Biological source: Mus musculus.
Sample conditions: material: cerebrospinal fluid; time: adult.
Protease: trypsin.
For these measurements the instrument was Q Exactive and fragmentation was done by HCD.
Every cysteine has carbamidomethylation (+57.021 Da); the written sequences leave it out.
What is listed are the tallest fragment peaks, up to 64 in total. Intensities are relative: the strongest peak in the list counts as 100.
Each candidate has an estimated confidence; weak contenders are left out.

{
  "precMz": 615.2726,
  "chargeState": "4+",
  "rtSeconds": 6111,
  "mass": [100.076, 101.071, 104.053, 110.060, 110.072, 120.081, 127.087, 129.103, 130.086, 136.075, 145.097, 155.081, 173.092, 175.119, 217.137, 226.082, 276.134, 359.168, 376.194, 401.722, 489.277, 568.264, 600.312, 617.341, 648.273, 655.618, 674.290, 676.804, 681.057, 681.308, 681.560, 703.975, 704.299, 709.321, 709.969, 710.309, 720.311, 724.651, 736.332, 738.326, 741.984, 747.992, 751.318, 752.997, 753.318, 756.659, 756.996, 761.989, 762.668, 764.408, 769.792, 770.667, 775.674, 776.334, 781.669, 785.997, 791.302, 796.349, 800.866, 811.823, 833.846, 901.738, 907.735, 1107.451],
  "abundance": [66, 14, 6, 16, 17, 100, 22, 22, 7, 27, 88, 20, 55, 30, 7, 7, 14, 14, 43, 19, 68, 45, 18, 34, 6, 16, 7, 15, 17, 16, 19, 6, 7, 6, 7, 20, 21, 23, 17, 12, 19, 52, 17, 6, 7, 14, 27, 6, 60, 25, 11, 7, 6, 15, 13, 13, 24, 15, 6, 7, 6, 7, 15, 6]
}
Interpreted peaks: {"175.119": "y1+", "376.194": "y3+", "489.277": "y4+", "617.341": "y5+", "764.408": "y6+", "724.651": "y18+++", "762.668": "y19+++", "796.349": "y20+++", "173.092": "b2+", "791.302": "b14++", "359.168": "y3-NH3+", "600.312": "y5-NH3+", "155.081": "b2-H2O+", "145.097": "a2+", "276.134": "int. FQ", "101.071": "Imm-Q", "120.081": "Imm-F", "136.075": "Imm-Y"}
Call: ATNYNRGDQSTDYGIFQINSR with a calcium ion in place of two protons (+37.947 Da) (unlocalised)
Confidence: 0.40
Measured neutral mass: 2457.061 Da